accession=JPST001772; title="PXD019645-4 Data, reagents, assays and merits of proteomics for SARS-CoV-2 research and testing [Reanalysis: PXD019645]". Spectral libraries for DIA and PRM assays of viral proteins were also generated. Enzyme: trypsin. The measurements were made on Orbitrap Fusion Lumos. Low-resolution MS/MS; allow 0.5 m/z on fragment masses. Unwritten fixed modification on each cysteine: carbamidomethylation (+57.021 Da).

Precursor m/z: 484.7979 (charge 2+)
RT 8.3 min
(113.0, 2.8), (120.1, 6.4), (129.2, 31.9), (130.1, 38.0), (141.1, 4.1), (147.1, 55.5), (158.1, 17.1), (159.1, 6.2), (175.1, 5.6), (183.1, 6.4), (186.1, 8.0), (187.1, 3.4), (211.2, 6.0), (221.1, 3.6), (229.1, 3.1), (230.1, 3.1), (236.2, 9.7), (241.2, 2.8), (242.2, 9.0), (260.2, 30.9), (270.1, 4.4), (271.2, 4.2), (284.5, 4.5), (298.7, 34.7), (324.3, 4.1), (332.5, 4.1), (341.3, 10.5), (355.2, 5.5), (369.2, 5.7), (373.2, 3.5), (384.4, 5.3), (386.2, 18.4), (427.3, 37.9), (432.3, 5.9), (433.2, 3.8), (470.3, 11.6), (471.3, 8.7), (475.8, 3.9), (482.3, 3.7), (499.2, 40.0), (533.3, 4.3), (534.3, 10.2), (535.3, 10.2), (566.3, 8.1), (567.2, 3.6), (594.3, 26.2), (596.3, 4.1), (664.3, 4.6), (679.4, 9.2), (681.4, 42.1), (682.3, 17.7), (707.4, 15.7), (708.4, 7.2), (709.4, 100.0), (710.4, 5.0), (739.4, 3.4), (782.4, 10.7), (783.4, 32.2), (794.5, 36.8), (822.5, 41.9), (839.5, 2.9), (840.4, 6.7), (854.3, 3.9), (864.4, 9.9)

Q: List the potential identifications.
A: DNRIPLLK (confident)

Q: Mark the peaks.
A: 147.1 -> y1, 260.2 -> y2, 373.2 -> y3, 470.3 -> y4, 236.2 -> y4++, 427.3 -> y7++, 230.1 -> b2, 386.2 -> b3, 499.2 -> b4, 596.3 -> b5, 298.7 -> b5++, 709.4 -> b6, 822.5 -> b7, 129.2 -> y1-H2O, 130.1 -> y1-NH3, 242.2 -> y2-H2O, 566.3 -> y5-NH3, 369.2 -> b3-NH3, 482.3 -> b4-NH3, 475.8 -> p-H2O++, 567.2 -> y5-NH3 iso1, 710.4 -> b6 iso1

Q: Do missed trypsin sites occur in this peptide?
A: 1 (after R3).

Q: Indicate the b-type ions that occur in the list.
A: b2, b3, b4, b5, b6 and b7.